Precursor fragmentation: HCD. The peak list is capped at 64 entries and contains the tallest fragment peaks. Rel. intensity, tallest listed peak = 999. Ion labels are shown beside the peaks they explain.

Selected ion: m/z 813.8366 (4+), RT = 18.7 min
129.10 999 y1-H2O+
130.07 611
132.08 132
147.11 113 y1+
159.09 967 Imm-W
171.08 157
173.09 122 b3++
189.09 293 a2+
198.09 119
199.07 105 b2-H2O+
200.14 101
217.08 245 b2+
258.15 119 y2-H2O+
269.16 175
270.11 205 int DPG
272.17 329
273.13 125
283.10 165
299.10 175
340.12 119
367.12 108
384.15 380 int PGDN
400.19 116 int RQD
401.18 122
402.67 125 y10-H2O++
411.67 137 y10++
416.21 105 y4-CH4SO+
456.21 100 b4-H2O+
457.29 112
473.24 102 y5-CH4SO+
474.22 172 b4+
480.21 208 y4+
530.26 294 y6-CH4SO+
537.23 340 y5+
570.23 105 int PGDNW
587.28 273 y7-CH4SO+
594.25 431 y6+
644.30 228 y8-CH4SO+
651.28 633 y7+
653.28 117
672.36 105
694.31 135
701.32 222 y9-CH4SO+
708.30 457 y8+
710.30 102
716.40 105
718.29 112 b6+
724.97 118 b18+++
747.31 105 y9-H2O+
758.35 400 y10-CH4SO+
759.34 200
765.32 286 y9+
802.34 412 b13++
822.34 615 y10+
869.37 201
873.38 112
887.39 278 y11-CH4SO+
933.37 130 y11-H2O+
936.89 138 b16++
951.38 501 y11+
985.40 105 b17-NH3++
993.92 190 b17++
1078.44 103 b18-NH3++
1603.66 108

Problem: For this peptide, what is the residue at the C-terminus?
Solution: Lysine, K.

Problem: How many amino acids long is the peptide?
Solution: It has 30 residues.

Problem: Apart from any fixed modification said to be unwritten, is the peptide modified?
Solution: Yes. Mods: oxidation on M28.

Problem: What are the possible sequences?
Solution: SEKEEDDNEKRQDPGDNWEEGGGGGGGM(+15.99)EK (secure)

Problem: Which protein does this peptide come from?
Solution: Protein CDV3 homolog (CDV3, Q9UKY7), residues 107 to 136.

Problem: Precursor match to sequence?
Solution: The m/z should be 813.8368 in theory, so the error is -0.3 ppm.

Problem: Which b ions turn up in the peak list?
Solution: b2, b3, b4, b6, b13, b16, b17 and b18.